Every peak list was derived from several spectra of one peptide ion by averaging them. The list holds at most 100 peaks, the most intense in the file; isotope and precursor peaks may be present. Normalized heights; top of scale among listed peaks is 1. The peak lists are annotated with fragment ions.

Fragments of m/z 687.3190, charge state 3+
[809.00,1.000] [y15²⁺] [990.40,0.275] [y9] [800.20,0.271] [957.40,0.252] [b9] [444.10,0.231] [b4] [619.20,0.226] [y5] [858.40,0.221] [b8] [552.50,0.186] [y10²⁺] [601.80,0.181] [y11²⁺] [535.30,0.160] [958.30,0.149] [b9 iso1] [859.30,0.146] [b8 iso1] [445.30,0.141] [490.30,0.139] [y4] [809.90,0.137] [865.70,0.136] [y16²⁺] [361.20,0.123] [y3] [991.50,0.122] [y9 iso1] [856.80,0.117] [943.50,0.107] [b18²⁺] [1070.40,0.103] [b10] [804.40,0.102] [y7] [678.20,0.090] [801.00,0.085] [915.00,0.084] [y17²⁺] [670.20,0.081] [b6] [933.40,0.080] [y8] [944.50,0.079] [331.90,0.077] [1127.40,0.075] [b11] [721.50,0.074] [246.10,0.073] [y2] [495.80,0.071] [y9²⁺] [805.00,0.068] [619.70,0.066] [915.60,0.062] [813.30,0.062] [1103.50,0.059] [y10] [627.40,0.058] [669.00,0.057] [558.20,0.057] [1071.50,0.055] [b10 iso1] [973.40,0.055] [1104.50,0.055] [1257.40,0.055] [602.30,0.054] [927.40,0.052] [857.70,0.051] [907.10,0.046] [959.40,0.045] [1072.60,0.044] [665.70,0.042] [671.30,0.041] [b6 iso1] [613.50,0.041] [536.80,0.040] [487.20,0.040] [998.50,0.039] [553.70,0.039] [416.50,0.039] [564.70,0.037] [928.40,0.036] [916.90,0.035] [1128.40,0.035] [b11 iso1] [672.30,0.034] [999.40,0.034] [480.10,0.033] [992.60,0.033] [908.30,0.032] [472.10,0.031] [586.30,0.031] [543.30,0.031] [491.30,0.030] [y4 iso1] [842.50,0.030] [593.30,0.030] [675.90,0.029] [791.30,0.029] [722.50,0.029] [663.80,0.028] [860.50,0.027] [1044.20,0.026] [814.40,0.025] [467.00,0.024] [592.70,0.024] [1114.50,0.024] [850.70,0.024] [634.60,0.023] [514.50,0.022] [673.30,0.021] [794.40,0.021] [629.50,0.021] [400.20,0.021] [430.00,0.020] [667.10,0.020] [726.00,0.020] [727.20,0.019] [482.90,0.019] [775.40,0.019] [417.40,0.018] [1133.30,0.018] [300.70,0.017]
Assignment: AC[Carbamidomethyl]VIPEGMVIGENAEEDAR
How sure: 0.99
Calculated monoisotopic mass: 2058.9350 Da | Bonds covered: 14 of 18 | Protein match: Glucose-1-phosphate adenylyltransferase (glgC, P0A6V1) | Organism: Escherichia coli

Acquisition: The sample was taken from Escherichia coli. Which fragmentation method? CID. Fragment m/z values are accurate only to about 0.5.